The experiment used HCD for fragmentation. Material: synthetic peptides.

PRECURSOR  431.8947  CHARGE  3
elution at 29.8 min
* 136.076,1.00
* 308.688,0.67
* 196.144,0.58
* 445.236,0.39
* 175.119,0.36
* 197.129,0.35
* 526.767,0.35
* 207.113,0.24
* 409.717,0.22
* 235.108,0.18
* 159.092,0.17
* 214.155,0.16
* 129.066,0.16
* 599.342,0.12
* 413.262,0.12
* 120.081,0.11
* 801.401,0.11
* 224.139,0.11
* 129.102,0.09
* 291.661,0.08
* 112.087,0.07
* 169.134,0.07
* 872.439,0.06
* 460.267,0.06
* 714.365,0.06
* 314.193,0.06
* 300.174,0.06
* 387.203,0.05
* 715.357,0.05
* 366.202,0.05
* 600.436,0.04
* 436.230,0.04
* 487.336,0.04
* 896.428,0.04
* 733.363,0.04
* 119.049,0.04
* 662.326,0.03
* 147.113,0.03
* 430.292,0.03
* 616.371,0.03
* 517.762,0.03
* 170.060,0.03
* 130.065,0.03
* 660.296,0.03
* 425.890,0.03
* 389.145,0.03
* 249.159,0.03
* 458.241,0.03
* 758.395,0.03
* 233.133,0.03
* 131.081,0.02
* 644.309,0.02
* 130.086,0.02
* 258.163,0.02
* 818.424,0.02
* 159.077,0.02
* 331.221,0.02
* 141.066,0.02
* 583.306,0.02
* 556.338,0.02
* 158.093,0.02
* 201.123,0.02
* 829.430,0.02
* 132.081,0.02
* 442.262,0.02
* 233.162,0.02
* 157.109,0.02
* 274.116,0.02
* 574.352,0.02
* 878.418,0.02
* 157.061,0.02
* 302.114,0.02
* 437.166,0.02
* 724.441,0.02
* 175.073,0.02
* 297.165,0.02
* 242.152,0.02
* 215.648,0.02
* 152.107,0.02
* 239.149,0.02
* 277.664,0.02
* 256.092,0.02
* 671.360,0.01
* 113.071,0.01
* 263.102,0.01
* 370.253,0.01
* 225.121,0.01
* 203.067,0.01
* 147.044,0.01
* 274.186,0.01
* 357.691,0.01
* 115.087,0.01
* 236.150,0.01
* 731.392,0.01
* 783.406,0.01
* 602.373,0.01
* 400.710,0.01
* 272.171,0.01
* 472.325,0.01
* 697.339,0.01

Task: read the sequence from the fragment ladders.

The precursor is at m/z 431.8947, its charge is 3+, and its neutral mass is 1292.662 Da.

y ions read from the C-terminal end; the starting point is water plus a proton (19.018):
y1 175.119: +156.101 = R
y2 331.221: +156.102 = R
y3 430.292: +99.071 = V
y4 616.371: +186.079 = W
y5 731.392: +115.021 = D
y6 818.424: +87.032 = S
What is left from the last y ion to MH+: 475.25 = an open gap

What the steps support is [475.25]SDWVRR; they leave the rest open.

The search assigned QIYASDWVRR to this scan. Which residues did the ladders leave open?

475.25 = QIYA (calculated 475.243)
Whole peptide: calculated 1292.663 Da, measured 1292.662.

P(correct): 99%
Peak labels: 112.087 is immonium R-NH3; 131.081 is int(AS-CO); 136.076 is immonium Y; 141.066 is int(AS-H2O); 157.109 is y1-H2O; 158.093 is y1-NH3; 159.077 is int(AS); 159.092 is immonium W; 175.073 is int(SD-CO); 175.119 is y1; 203.067 is int(SD); 207.113 is int(YA-CO); 214.155 is a2; 215.648 is y3++; 224.139 is b2-H2O; 225.121 is b2-NH3; 235.108 is int(YA); 242.152 is b2; 274.116 is int(DW-CO); 300.174 is y4-NH3++; 302.114 is int(DW); 308.688 is y4++; 314.193 is y2-NH3; 331.221 is y2; 357.691 is y5-NH3++; 366.202 is y5++; 387.203 is b3-H2O; 389.145 is int(SDW); 400.710 is y6-H2O++; 409.717 is y6++; 413.262 is y3-NH3; 425.890 is p-H2O+++; 430.292 is y3; 436.230 is y7-H2O++; 437.166 is int(YASD); 445.236 is y7++; 458.241 is b4-H2O; 517.762 is y8-H2O++; 526.767 is y8++; 583.306 is y9++; 599.342 is y4-NH3; 616.371 is y4; 660.296 is b6-H2O; 714.365 is y5-NH3; 731.392 is y5; 801.401 is y6-NH3; 818.424 is y6; 872.439 is y7-NH3